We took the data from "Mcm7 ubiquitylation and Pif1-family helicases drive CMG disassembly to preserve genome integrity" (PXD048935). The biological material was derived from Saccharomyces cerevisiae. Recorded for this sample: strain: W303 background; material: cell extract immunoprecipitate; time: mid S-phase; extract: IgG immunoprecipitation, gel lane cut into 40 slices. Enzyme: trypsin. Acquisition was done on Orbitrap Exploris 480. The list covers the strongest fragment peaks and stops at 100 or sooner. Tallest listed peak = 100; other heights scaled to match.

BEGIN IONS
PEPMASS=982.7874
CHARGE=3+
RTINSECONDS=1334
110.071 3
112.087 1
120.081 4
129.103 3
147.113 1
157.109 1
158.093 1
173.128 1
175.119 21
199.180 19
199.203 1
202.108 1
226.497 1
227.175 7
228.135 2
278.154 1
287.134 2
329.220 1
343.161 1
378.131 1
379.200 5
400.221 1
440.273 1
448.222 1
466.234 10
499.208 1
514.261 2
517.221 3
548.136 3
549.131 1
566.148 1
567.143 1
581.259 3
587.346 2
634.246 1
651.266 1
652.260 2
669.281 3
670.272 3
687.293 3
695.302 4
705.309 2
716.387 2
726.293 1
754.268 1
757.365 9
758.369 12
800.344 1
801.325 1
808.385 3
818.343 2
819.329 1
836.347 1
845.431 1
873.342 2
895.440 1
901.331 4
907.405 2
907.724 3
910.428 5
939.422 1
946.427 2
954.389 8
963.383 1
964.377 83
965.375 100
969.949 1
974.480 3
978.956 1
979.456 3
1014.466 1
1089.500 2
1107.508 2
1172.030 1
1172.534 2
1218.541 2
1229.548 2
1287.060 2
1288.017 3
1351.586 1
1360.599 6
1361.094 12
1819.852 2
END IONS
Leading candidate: LIFDDEGEAHPVYELEDEEEFHKR
Estimated probability: 0.99
Modifications: none | Monoisotopic mass: 2945.3355 Da | Share of listed intensity explained: 27% | Backbone bonds with an ion: 16 of 23 | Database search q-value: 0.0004 | Source protein: ATP-dependent RNA helicase HCA4 (HCA4, P20448) | Position in protein: 612-635 | Order taken from the database: G7-E8, P11-L15, H22-K23
Peak assignments:
110.071,imm H
112.087,imm R-17
120.081,imm F
157.109,y1-18
158.093,y1-17
175.119,y1
199.180,a2
227.175,b2
378.131,int FDD
440.273,y3
587.346,y4
716.387,y5
845.431,y6
910.428,y14^2
969.949,y15-18^2
974.480,y7
978.956,y15^2
979.456,y15^2 M+1
1014.466,y16^2
1089.500,y8
1107.508,y18^2
1172.030,y19^2
1172.534,y19^2 M+1
1218.541,y9
1229.548,y20^2
1287.060,y21^2
1351.586,y22-18^2
1360.599,y22^2
1361.094,y22^2 M+1
1819.852,y14